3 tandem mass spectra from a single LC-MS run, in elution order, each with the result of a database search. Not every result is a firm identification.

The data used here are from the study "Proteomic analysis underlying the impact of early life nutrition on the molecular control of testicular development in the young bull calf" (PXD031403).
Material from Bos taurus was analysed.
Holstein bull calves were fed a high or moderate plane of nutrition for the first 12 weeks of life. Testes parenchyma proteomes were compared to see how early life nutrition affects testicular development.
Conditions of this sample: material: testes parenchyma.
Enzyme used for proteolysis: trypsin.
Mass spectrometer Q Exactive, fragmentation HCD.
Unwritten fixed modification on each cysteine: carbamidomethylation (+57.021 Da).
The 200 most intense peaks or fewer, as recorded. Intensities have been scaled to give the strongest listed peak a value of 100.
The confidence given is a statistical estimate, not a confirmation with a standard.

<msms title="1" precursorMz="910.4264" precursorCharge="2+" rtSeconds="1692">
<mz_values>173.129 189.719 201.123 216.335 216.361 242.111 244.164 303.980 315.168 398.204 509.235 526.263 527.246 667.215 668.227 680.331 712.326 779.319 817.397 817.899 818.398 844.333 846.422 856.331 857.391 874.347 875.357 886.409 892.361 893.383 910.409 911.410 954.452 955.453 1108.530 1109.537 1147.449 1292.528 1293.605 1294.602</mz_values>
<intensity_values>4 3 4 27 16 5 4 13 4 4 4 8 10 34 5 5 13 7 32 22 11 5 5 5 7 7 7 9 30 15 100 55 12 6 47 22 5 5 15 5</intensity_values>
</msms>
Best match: GEP(ox)GAVGQPGPPGPSGEEGK (35%)
Fragment matches:
242.111,P(ox)GA internal
315.168,y3-18
398.204,P(ox)GAVG internal
509.235,b6-18
526.263,P(ox)GAVGQ internal
527.246,b6
712.326,b8
817.397,y18^2+
817.899,y18^2+ isotope
818.398,y18^2+ 2nd isotope
857.391,y9
954.452,y10
955.453,y10 isotope
1108.530,y12
1109.537,y12 isotope
1293.605,y14
1294.602,y14 isotope

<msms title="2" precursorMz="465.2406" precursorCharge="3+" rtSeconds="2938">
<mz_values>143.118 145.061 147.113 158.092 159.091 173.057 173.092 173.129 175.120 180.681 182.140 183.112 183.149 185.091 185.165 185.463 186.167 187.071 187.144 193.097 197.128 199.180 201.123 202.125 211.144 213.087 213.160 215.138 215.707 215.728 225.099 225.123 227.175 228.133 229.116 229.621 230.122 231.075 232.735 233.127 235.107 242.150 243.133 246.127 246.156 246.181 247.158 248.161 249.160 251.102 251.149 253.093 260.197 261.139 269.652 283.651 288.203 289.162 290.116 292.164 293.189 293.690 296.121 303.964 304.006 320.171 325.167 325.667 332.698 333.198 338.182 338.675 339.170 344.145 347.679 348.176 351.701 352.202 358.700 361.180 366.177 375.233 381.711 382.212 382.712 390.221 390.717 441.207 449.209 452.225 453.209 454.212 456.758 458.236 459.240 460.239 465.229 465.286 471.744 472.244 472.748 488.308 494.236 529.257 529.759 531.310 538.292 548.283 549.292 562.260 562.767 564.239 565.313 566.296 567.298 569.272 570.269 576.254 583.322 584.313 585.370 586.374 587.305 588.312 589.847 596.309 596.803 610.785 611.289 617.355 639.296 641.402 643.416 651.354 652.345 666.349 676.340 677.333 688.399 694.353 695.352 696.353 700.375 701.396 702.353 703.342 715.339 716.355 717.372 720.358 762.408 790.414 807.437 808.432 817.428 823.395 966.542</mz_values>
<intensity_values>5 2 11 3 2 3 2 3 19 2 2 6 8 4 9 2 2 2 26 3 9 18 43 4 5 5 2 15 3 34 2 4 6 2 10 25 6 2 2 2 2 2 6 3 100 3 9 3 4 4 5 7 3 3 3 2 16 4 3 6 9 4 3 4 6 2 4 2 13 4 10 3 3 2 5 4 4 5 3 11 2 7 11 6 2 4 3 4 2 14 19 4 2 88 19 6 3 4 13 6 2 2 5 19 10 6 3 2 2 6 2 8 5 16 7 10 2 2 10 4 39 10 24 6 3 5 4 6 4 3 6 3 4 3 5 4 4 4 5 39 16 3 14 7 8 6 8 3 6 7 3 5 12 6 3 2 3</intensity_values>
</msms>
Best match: SLHDLQLEPDAR (99%)
Theoretical neutral mass: 1392.6997 Da
Share of listed intensity explained: 46%
Peptide ends: one end was not made by the enzyme
Fragment matches:
158.092,y1-17
173.129,a2
175.120,y1
183.112,b2-18
185.091,PD-28 internal
187.071,DA internal
201.123,b2
202.125,b2 isotope
213.087,PD internal
215.138,LE-28 internal
225.099,HD-28 internal
225.123,LE-18 internal
229.621,y4^2+
230.122,y4^2+ isotope
242.150,LQ internal
243.133,LE internal
246.156,y2
247.158,y2 isotope
248.161,y2 2nd isotope
251.149,LH internal
253.093,HD internal
283.651,b5^2+
320.171,b3-18
338.182,b3
338.675,b6-18^2+
339.170,b6-17^2+
347.679,b6^2+
361.180,y3
366.177,LHD internal
441.207,y4-17
453.209,b4
454.212,b4 isotope
458.236,y4
459.240,y4 isotope
460.239,y4 2nd isotope
494.236,HDLQ internal
548.283,b5-18
566.296,b5
567.298,b5 isotope
569.272,y5-18
676.340,b6-18
694.353,b6
695.352,b6 isotope
696.353,b6 2nd isotope
790.414,b7-17
807.437,b7

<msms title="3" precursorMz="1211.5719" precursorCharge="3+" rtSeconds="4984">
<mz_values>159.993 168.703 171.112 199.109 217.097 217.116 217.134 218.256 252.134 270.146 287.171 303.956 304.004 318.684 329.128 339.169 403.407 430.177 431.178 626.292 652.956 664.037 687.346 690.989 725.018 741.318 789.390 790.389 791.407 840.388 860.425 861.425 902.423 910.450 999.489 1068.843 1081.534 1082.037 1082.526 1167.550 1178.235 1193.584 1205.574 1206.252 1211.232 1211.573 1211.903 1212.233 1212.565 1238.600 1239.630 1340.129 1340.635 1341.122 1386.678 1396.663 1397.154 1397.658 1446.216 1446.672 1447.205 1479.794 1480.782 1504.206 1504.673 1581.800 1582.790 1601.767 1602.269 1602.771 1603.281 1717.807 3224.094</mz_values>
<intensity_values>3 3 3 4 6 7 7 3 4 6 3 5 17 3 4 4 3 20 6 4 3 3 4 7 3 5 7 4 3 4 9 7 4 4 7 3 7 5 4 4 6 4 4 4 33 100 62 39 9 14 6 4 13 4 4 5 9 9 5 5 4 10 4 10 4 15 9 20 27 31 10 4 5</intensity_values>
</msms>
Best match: TPACPVDVLSEEGDGVADTHPVFPAAPSQPGPSSSR with an M+1 precursor (90%)
Theoretical neutral mass: 3630.6897 Da
Share of listed intensity explained: 72%
Fragment matches:
171.112,a2
199.109,b2
252.134,b3-18
270.146,b3
329.128,PAC internal
339.169,PGPS internal
430.177,b4
431.178,b4 isotope
626.292,b6
687.346,y7
741.318,b7
791.407,y16^2+
840.388,b8
902.423,y9
910.450,y18^2+
999.489,y10
1081.534,y22^2+
1082.037,y22^2+ isotope
1167.550,y24^2+
1205.574,parent-17^3+
1211.232,parent^3+
1211.573,parent^3+ isotope
1211.903,parent^3+ 2nd isotope
1212.233,parent^3+ 3rd isotope
1238.600,y13
1340.129,y27^2+
1340.635,y27^2+ isotope
1396.663,y28^2+
1397.154,y28^2+ isotope
1397.658,y28^2+ 2nd isotope
1446.216,y29^2+
1581.800,y16
1601.767,y32^2+
1602.269,y32^2+ isotope
1602.771,y32^2+ 2nd isotope
1603.281,y32^2+ 3rd isotope